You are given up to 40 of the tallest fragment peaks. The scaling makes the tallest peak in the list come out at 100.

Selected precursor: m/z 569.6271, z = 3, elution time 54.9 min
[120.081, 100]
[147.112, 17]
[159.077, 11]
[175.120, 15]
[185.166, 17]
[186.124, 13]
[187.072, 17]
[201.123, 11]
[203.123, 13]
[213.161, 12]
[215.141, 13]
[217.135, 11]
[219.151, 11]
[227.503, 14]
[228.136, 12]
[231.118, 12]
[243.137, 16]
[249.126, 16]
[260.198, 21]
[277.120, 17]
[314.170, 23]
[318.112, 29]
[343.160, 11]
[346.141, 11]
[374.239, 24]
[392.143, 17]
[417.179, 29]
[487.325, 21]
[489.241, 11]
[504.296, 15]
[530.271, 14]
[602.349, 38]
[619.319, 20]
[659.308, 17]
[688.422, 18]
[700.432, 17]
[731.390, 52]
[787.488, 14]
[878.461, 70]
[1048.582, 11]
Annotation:
- y1 +K, 147.112
- y2 +L, 260.198
- y3 +N, 374.239
- y4 +L, 487.325
- y5 +D, 602.349
- y6 +E, 731.390
- y7 +F, 878.461
- y9 +AV, 1048.582
- b2 +AD, 187.072
- b3 +M, 318.112
- b4 +V, 417.179
- b5 +I, 530.271
- b6 +E, 659.308
- a2, 159.077
- int(VI-CO), 185.166
- int(MV-CO), 203.123
- int(VI), 213.161
- int(IE-CO), 215.141
- int(LN), 228.136
- int(MV), 231.118
- int(IE), 243.137
- int(FE-CO), 249.126
- int(FE), 277.120
- int(IEA), 314.170
- int(DLN), 343.160
- int(DMV), 346.141
- int(FED), 392.143
- immonium F, 120.081
Best candidate: ADMVIEAVFEDLNLK
Match probability: 0.99
Close rivals: none found
Modifications: none; Formula: C76H123N17O25S; Monoisotopic mass: 1705.8597 Da; Mass error: -0.1 ppm; Matched intensity: 80%; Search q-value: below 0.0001; Residues whose order the peaks leave open: A1-D2, A7-V8

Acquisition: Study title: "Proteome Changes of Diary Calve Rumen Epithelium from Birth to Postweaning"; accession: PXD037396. This sample is of Bos taurus origin. Sample details: strain: Holstein; material: rumen epithelium. Proteins were cut into peptides with trypsin. Peptides were fragmented with HCD and the spectra were recorded on Q Exactive HF.